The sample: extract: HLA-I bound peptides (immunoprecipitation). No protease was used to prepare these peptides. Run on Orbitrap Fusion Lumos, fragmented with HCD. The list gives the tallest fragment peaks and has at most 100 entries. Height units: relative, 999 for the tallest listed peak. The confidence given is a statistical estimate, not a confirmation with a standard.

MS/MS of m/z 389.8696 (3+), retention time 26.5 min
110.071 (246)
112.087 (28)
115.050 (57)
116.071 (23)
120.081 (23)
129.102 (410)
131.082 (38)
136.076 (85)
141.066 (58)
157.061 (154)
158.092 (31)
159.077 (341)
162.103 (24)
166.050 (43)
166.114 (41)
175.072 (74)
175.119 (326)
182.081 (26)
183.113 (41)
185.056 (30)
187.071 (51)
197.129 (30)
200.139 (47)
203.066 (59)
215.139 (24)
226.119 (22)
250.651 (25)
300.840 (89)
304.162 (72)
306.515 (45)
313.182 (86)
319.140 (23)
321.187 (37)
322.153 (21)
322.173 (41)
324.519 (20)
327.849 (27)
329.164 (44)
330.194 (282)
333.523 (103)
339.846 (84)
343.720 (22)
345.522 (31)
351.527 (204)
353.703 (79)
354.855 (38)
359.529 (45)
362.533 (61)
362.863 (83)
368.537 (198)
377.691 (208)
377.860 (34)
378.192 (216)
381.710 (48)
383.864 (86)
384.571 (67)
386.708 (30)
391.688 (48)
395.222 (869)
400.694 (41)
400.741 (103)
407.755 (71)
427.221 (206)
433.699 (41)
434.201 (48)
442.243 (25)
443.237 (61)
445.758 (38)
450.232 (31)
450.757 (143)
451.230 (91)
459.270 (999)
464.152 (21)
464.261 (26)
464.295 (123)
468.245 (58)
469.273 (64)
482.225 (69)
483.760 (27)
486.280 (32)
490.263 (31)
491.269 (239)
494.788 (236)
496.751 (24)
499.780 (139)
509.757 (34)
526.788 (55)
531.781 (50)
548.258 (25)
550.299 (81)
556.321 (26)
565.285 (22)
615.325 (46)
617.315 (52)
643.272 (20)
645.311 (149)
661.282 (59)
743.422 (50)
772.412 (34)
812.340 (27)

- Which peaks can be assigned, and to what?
  y1 175.119, y2 304.162, y3 451.230, y3^2+ 226.119, y4 550.299, y5^2+ 353.703, y6^2+ 427.221, y7^2+ 491.269, y7^3+ 327.849, y8^2+ 526.788, y8^3+ 351.527, b2 187.071, y1-17 158.092, y3-17 434.201, y6-64^2+ 395.222, y7-64^2+ 459.270, y8-64^2+ 494.788, a2 159.077, precursor-64^3+ 368.537, precursor-18^3+ 383.864, Imm-R-17 112.087, Imm-F 120.081

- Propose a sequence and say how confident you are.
  DAKM[Oxidation]RVFER
Conf.: confident, 99%
Runners-up: none close